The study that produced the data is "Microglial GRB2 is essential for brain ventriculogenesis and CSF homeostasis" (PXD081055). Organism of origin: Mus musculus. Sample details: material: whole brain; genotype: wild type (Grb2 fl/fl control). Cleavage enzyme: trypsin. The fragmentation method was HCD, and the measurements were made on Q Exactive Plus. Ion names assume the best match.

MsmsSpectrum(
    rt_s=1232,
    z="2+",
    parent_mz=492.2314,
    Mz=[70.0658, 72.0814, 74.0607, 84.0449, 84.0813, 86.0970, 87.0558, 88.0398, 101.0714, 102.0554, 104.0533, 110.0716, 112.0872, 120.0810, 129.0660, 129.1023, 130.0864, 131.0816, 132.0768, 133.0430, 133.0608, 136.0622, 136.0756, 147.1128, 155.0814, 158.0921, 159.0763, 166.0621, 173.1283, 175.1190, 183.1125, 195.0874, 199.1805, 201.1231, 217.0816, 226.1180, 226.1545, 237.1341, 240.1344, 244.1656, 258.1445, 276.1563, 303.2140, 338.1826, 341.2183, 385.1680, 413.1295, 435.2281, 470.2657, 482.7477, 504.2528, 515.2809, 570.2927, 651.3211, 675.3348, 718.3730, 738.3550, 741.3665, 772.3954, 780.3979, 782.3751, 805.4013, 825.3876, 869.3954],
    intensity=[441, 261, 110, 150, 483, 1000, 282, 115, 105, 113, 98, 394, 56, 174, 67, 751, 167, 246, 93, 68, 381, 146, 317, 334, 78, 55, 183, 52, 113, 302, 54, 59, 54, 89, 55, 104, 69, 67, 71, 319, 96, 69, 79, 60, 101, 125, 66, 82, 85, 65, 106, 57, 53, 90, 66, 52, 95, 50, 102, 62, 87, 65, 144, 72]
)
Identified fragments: 175.1190 -> y1; 504.2528 -> y4; 651.3211 -> y5; 738.3550 -> y6; 825.3876 -> y7; 159.0763 -> b2; 158.0921 -> y1-NH3; 131.0816 -> a2; 74.0607 -> imm(T); 87.0558 -> imm(N); 112.0872 -> imm(R-NH3); 120.0810 -> imm(F)
Possible peptides:
- SASSFTNNR [90%]
Formula: C39H62N14O16; Intensity explained: 18%; Backbone bonds with an ion: 5 of 8; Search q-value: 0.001; From protein: Sorting nexin-16 (Snx16, Q8C080); Location: 15-23; Organism: Mus musculus; Measured neutral mass: 982.448 Da; Residues the ladder does not order: S1-A2, T6-N8